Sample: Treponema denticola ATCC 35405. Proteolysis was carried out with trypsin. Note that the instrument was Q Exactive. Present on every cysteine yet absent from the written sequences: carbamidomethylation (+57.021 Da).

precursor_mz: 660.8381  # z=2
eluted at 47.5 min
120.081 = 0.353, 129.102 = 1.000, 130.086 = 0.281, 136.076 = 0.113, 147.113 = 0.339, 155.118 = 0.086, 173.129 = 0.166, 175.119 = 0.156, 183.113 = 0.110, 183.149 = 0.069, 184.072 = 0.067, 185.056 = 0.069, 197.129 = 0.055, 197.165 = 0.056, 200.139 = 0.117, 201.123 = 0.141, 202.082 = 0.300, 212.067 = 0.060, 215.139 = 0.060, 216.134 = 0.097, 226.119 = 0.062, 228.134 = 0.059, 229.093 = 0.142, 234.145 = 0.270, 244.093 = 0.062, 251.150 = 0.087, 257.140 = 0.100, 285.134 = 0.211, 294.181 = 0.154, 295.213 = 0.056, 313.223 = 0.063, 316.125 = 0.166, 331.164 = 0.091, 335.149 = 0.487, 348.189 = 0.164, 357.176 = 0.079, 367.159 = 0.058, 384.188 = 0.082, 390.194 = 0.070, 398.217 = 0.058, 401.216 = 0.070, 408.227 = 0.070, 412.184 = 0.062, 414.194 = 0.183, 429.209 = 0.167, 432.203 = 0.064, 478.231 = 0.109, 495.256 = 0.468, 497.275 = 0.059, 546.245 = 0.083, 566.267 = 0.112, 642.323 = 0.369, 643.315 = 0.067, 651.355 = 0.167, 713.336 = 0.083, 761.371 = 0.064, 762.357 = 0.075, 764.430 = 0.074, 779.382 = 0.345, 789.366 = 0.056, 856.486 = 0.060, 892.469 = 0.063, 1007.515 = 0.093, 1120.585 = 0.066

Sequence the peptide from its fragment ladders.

The precursor at m/z 660.8381, charge 2+, has a neutral mass of 1319.662 Da.

y-ion series, C-terminus onward, starting at 19.018 (water plus a proton):
y1 147.113: +128.095 = K
y2 234.145: +87.032 = S
y3 348.189: +114.044 = N
y4 495.256: +147.067 = F
y5 642.323: +147.067 = F
y6 779.382: +137.059 = H
y7 892.469: +113.087 = L/I
Final y -> MH+: 428.20 = a stretch of undetermined residues

The b series goes from the N-terminus, and its starting value is a proton (1.007):
b2 201.123: +200.116 = tentatively L/I + S, or T + V, order unknown
b4 429.209: +228.086 = tentatively M + P, or N + N, order unknown

The steps fix [200.116][228.086]LHFFNSK, where a mass stands for residues that they leave open. Mass does not tell L from I, so L stands for either.

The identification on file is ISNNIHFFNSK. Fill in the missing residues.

200.116 Da is IS, whose residues add up to 200.116.
228.086 Da is NN, whose residues add up to 228.086.
Calculated mass 1319.662 Da; observed 1319.662 Da.

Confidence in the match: 99%
Peak identities:
129.102: y1-H2O
495.256: y4
642.323: y5
120.081: immonium F
779.382: y6
147.113: y1
202.082: int(SN)
130.086: y1-NH3
234.145: y2
285.134: int(HF)
429.209: b4
316.125: int(SNN)
173.129: a2
348.189: y3
229.093: int(NN)
201.123: b2
200.139: int(NI-CO)
183.113: b2-H2O
478.231: y4-NH3
257.140: int(HF-CO)
216.134: y2-H2O
331.164: y3-NH3
251.150: int(IH)
546.245: int(HFFN)
762.357: y6-NH3
390.194: y6++
401.216: a4
184.072: int(SN-H2O)
761.371: y6-H2O
432.203: int(HFF)
892.469: y7
412.184: b4-NH3
228.134: int(NI)
398.217: int(IHF)